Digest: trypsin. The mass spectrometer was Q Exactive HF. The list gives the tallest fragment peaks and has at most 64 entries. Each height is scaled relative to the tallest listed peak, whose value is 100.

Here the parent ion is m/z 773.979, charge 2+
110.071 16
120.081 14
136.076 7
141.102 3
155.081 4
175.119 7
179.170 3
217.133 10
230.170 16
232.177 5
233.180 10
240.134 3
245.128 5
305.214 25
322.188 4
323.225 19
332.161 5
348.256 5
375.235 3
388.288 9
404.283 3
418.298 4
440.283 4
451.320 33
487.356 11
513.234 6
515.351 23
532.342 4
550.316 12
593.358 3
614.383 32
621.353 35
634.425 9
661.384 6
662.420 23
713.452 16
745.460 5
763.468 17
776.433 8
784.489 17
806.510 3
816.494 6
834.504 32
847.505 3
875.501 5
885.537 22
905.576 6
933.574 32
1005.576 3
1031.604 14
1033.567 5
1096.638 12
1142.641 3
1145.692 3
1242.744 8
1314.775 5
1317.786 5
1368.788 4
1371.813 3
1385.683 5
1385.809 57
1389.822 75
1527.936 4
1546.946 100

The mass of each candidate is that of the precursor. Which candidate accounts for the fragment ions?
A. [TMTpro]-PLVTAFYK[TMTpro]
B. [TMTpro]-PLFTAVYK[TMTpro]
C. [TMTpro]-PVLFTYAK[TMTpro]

Candidate B, [TMTpro]-PLFTAVYK[TMTpro]. Matched fragment ions of the b and y series: 6 for A, 12 for B and 3 for C.

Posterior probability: 99%
Interpreted peaks: 451.320 is y1 +K[TMTpro] | 614.383 is y2 +Y | 713.452 is y3 +V | 784.489 is y4 +A | 885.537 is y5 +T | 1145.692 is y7 +LF | 515.351 is b2 +[TMTpro]-PL | 662.420 is b3 +F | 763.468 is b4 +T | 834.504 is b5 +A | 933.574 is b6 +V | 1096.638 is b7 +Y | 745.460 is b4-H2O | 816.494 is b5-H2O | 487.356 is a2 | 634.425 is a3 | 806.510 is a5 | 905.576 is a6 | 1546.946 is prec | 120.081 is F immonium | 136.076 is Y immonium | 305.214 is tag ion